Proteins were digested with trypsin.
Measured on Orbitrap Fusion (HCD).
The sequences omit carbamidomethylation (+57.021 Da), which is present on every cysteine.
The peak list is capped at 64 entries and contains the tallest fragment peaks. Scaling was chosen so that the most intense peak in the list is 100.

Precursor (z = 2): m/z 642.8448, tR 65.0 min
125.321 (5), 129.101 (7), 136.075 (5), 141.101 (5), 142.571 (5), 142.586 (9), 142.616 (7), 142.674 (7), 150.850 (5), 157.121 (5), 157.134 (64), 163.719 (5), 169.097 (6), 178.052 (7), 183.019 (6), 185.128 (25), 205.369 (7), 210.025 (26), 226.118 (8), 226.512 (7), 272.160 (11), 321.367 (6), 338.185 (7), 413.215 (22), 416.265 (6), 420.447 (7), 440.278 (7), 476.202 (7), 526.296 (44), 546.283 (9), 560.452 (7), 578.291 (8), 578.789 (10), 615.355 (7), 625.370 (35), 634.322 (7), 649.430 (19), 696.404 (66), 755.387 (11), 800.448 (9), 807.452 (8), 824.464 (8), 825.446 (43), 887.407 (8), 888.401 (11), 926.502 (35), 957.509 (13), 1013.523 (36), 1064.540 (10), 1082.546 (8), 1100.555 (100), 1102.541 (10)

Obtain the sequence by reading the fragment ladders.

Precursor m/z = 642.8448, charge = 2+, neutral mass = 1283.675 Da.

Take water plus a proton (19.018) as the start and read the y series from the C-terminus:
y? 413.215: +394.197 = a gap, left open
y? 526.296: +113.081 = L/I
y? 625.370: +99.074 = V
y? 696.404: +71.034 = A
y? 825.446: +129.042 = E
y? 926.502: +101.056 = T
y? 1013.523: +87.021 = S
MH+ minus the last y ion: 271.16 = a gap, left open

Start at 1.007 (a proton) and follow the b series from the N-terminus:
b2 185.128: +184.121 = possibly A + L/I
b3 272.160: +87.032 = S
b? 1100.555: +828.395 = a gap, left open
How far from the last b ion to MH+ minus water? 166.12 = R(+10.01)

Given the precursor mass, the b ion at 1100.555 and the y ion at 413.215 break bonds that are 228.08 apart: possibly M + P, or N + N

Reading, N- to C-terminus: {184.121}SSTEAVL{228.08}R[+10.0083] (unresolved stretches are given as masses). Each L may be isoleucine.

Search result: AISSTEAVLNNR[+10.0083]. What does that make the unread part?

AI weighs 184.121, for the gap of 184.121.
NN weighs 228.086, for the gap of 228.08.
The whole peptide comes to 1283.671 Da, against 1283.675 measured.

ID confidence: 99%
Peaks accounted for: 157.13 -> a2+, 185.13 -> b2+, 272.16 -> b3+, 413.22 -> y3+, 526.30 -> y4+, 625.37 -> y5+, 634.32 -> prec-NH3++, 696.40 -> y6+, 825.45 -> y7+, 926.50 -> y8+, 1013.52 -> y9+, 1082.55 -> b11-H2O+, 1100.56 -> b11+